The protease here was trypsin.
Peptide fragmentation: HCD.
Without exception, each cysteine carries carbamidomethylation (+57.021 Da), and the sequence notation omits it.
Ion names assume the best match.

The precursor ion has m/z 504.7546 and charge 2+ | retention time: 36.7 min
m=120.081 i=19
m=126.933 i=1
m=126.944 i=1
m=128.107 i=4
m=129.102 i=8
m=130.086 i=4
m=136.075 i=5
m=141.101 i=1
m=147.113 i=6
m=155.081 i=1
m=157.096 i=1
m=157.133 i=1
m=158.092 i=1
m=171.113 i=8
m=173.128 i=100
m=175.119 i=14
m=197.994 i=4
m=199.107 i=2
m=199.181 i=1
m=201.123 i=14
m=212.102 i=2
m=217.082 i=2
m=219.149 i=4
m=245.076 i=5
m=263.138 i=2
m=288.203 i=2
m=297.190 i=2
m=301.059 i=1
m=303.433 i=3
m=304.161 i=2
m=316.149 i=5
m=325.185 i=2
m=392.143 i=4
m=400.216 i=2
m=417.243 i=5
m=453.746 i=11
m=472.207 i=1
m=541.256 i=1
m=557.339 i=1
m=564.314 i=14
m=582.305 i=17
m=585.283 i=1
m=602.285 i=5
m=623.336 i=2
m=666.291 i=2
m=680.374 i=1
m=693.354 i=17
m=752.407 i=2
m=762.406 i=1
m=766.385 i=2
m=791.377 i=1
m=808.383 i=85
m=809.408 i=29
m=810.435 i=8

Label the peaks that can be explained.
175.119 -> y1 +R; 304.161 -> y2 +E; 417.243 -> y3 +L; 564.314 -> y4 +F; 693.354 -> y5 +E; 808.383 -> y6 +D; 201.123 -> b2 +SI; 316.149 -> b3 +D; 158.092 -> y1-NH3; 400.216 -> y3-NH3; 173.128 -> a2; 217.082 -> int(DE-CO); 245.076 -> int(DE); 392.143 -> int(DEF); 120.081 -> immonium F

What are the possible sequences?
SIDEFLER
Match confidence: 0.99
Other possibilities: none in contention

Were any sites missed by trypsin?
No site was missed.

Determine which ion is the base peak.
You are looking at a2 at m/z 173.128, which corresponds to the first 2 residues (SI), charge 1+, minus CO.